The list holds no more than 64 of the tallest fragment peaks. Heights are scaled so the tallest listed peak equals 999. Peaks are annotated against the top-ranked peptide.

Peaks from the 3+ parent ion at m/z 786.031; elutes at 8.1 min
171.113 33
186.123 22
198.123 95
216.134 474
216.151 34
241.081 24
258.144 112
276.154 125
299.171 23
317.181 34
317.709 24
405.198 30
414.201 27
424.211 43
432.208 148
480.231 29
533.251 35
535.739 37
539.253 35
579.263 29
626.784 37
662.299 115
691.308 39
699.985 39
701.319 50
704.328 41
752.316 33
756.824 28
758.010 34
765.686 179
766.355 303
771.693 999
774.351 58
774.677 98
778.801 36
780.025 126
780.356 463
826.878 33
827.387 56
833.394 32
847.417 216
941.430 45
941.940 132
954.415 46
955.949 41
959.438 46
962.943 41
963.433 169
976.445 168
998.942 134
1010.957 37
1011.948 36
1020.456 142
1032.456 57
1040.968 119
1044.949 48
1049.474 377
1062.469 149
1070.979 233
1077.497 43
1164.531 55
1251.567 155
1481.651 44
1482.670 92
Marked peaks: 276.154 = y2, 405.198 = y3, 533.251 = y4, 662.299 = y5, 847.417 = y7, 424.211 = y7++, 976.445 = y8, 1077.497 = y9, 539.253 = y9++, 1164.531 = y10, 1251.567 = y11, 1481.651 = y13, 826.878 = y14++, 962.943 = y17++, 1020.456 = y18++, 1070.979 = y19++, 216.134 = b2, 317.181 = b3, 432.208 = b4, 704.328 = b7, 1040.968 = b19++, 258.144 = y2-H2O, 954.415 = y17-NH3++, 1011.948 = y18-NH3++, 1062.469 = y19-NH3++, 198.123 = b2-H2O, 299.171 = b3-H2O, 414.201 = b4-H2O, 959.438 = b9-NH3, 480.231 = b9-NH3++, 1032.456 = b19-NH3++, 780.025 = precursor-H2O+++, 780.356 = precursor-NH3+++, 186.123 = internal-GK
Possible sequences:
  SKTDGSQK[Carbamyl]TESSTEGKEQEEK (98%)
Elemental formula: C92H154N28O44
Theoretical neutral mass: 2355.0674 Da
Explained intensity: 52%
Protein: Matrin-3 (MATR3, P43243)
Protein positions: 610-630
Taxon: Homo sapiens
Neutral mass: 2355.071 Da
Residues the ladder does not order: S1-K2, G5-Q7, T9-E10, G15-K16, E20-K21

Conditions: Biological source: Homo sapiens. Protease for the digest: trypsin. Acquired with HCD fragmentation.